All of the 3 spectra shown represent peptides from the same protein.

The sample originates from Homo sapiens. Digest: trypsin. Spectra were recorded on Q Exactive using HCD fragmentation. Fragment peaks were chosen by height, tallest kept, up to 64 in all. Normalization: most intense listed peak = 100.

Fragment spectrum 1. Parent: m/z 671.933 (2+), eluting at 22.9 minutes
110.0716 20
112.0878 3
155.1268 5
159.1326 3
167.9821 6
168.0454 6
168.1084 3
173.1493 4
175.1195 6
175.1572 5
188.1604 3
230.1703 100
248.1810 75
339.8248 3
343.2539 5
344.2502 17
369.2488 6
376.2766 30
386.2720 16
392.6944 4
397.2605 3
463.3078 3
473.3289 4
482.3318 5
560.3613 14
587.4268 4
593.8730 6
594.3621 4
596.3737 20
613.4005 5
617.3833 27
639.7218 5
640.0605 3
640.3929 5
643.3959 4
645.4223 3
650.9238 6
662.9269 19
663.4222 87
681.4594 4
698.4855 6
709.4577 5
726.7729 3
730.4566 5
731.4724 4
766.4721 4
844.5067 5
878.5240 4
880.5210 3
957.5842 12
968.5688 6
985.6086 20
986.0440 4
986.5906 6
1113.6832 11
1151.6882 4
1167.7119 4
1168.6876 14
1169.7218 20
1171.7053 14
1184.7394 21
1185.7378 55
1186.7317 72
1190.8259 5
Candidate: (tmt)-RLNIGPSK(tmt) - high, 99%
Peak identities: 112.09 is Imm-R-NH3, 230.17 is tag ion, 376.28 is y1, 386.27 is b1, 463.31 is y2, 482.33 is b2-NH3, 560.36 is y3, 596.37 is b3-NH3, 613.40 is b3, 617.38 is y4, 662.93 is parent-H2O^2, 663.42 is parent-NH3^2, 709.46 is b4-NH3, 766.47 is b5-NH3, 844.51 is y6

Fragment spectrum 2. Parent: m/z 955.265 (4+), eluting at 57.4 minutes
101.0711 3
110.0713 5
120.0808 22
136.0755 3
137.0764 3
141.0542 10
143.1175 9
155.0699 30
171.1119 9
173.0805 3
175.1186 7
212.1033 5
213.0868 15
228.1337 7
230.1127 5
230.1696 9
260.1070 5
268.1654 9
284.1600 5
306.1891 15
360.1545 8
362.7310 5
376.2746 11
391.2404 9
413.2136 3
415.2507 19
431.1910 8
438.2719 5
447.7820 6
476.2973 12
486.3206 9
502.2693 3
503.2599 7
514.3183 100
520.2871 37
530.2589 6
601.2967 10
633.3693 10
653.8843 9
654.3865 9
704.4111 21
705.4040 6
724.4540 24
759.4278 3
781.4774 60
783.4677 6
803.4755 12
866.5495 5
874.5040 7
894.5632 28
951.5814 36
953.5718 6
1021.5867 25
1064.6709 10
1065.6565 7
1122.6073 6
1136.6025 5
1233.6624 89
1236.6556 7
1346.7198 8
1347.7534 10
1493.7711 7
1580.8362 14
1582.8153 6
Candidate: (tmt)-GGAVPIGIGIGNADITEMQTISFIPDFAVAIPTFR - high, 99%
Peak identities: 101.07 is Imm-Q, 120.08 is Imm-F, 143.12 is AV-CO internal, 171.11 is AV internal, 175.12 is y1, 212.10 is QT-H2O internal, 213.09 is PD internal, 228.13 is GAV internal, 230.11 is QT internal, 230.17 is tag ion, 260.11 is MQ internal, 268.17 is AVP internal, 360.15 is PDF internal, 415.25 is b3, 431.19 is PDFA internal, 438.27 is PIGIG internal, 486.32 is a4, 502.27 is y4-H2O, 503.26 is y4-NH3, 514.32 is b4, 520.29 is y4, 530.26 is PDFAV internal, 601.30 is PDFAVA internal, 633.37 is y5, 704.41 is y6, 724.45 is b6, 781.48 is b7, 803.48 is y7, 874.50 is y8, 894.56 is b8, 951.58 is b9, 1021.59 is y9, 1064.67 is b10, 1136.60 is y10, 1233.66 is y11, 1580.84 is y14

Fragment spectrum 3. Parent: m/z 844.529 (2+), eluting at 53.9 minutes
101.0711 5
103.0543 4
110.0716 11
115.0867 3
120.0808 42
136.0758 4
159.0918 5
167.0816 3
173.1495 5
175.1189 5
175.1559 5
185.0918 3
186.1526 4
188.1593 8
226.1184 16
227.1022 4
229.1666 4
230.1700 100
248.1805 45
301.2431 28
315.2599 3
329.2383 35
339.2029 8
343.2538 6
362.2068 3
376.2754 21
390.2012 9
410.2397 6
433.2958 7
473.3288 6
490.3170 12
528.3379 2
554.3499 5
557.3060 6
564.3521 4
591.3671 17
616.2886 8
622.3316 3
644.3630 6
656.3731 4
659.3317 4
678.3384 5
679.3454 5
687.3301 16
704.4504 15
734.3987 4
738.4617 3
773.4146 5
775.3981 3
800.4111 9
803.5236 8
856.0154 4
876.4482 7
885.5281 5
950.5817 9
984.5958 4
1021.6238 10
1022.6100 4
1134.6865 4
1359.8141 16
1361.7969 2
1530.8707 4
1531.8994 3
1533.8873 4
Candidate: (tmt)-VPQIAFVITGGK(tmt) - high, 99%
Peak identities: 101.07 is Imm-Q, 120.08 is Imm-F, 230.17 is tag ion, 301.24 is a1, 329.24 is b1, 339.20 is PQI internal, 376.28 is y1, 410.24 is PQIA internal, 433.30 is y2, 490.32 is y3, 554.35 is b3, 557.31 is PQIAF internal, 591.37 is y4, 656.37 is PQIAFV internal, 704.45 is y5, 738.46 is b5, 803.52 is y6, 885.53 is b6, 950.58 is y7, 984.60 is b7, 1021.62 is y8, 1134.69 is y9, 1359.81 is y11

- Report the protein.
  Collagen alpha-3(VI) chain (COL6A3, P12111).